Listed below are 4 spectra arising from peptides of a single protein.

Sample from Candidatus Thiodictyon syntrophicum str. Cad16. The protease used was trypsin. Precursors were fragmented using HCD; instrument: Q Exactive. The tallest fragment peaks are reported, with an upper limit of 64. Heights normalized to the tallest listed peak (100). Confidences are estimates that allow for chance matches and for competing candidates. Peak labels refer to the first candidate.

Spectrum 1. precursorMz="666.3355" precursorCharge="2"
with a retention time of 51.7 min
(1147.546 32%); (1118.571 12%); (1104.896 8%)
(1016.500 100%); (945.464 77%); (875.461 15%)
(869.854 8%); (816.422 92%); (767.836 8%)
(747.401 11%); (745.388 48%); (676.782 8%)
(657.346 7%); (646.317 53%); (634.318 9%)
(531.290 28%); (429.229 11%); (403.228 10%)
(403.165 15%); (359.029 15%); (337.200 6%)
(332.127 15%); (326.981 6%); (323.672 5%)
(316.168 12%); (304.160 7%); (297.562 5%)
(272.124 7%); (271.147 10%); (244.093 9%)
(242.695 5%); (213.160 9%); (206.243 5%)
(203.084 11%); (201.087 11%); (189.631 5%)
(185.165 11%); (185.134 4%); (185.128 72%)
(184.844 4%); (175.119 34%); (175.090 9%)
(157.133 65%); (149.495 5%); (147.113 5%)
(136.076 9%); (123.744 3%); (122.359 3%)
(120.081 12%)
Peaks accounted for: 175.119: y1 | 304.160: y2 | 403.228: y3 | 531.290: y4 | 646.317: y5 | 745.388: y6 | 816.422: y7 | 945.464: y8 | 1016.500: y9 | 1147.546: y10 | 185.128: b2 | 316.168: b3 | 157.133: a2 | 175.090: internal MA-CO | 201.087: internal AE | 203.084: internal MA | 244.093: internal DQ | 272.124: internal AEA | 332.127: internal MAE | 403.165: internal MAEA
Ranked matches:
1) ALMAEAVDQVER (99%)

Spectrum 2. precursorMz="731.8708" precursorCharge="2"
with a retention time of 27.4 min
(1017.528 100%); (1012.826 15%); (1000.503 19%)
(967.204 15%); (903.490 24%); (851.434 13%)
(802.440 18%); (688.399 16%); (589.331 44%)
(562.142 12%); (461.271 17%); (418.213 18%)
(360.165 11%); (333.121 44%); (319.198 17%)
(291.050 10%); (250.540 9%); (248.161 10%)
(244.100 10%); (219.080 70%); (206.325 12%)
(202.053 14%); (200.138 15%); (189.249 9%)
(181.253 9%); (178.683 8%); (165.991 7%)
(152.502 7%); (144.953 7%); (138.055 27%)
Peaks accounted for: 248.161: y2 | 319.198: y3 | 461.271: y5 | 589.331: y7 | 688.399: y8 | 802.440: y9 | 903.490: y10 | 1017.528: y11 | 219.080: b2 | 333.121: b3 | 1000.503: y11-NH3
Ranked matches:
1) AM[Oxidation]NINTNVGAAAATK (99%)

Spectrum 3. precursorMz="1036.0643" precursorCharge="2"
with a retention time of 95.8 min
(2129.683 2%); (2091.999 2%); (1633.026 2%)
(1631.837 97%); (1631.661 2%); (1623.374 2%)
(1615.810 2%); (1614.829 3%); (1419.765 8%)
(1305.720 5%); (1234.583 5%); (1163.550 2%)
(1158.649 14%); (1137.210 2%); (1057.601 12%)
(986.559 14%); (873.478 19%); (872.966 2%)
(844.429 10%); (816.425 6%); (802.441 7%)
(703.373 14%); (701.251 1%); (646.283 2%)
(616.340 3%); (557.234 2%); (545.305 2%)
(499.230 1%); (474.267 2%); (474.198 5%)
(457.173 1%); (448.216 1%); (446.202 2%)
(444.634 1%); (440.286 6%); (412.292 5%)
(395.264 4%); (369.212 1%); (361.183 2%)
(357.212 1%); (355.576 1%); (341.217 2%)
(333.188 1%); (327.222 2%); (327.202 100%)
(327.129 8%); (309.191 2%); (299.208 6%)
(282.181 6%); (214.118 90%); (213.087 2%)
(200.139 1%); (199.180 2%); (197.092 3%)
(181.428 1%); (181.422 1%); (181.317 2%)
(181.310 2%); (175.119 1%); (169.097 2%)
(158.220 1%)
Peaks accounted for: 175.119: y1 | 361.183: y3 | 474.267: y4 | 545.305: y5 | 616.340: y6 | 703.373: y7 | 802.441: y8 | 873.478: y9 | 986.559: y10 | 1057.601: y11 | 1158.649: y12 | 1305.720: y13 | 1419.765: y14 | 1631.837: y16 | 816.425: y16^2+ | 872.966: y17^2+ | 214.118: b2 | 327.202: b3 | 440.286: b4 | 197.092: b2-NH3 | 309.191: b3-H2O | 299.208: a3 | 412.292: a4 | 213.087: internal PD | 327.129: internal PDN | 341.217: internal NLI | 357.212: internal TALA | 474.198: internal PDNF | 646.283: internal PDNFTA
Ranked matches:
1) VNLIPDNFTALAVSAALGER (99%)
Probable co-eluting peptide: SPIAELVEAGFDPWIDSAR, 2+, precursor 1037.02. Ions: 333.188: y3 | 369.212: b4 | 448.216: y4 | 844.429: y7 | 1163.550: y10 | 1234.583: y11

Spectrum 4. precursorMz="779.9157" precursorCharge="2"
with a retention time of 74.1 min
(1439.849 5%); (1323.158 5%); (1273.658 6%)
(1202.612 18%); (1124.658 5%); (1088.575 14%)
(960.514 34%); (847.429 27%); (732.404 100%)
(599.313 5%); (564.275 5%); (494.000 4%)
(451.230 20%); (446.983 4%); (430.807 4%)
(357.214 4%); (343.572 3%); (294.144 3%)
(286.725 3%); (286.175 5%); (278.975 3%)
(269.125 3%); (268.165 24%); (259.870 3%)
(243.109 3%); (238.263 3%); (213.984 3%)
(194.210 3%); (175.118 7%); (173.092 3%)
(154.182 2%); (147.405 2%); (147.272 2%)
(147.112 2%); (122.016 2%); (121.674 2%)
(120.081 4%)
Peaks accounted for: 175.118: y1 | 451.230: y3 | 732.404: y6 | 847.429: y7 | 960.514: y8 | 1088.575: y9 | 1202.612: y10 | 1273.658: y11 | 173.092: b2 | 286.175: b3 | 357.214: b4 | 599.313: b6 | 268.165: b3-H2O | 243.109: internal NQ | 120.081: imm. F
Ranked matches:
1) ATLANQLDPAIFER (99%)

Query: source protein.
Uncharacterized protein (THSYN_15405, A0A2K8U9B9).

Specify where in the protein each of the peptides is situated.
ALMAEAVDQVER (335-346), VNLIPDNFTALAVSAALGER (502-521), ATLANQLDPAIFER (539-552), AMNINTNVGAAAATK (855-869).

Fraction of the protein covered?
Covered: 61 of 1377 residues = 4%.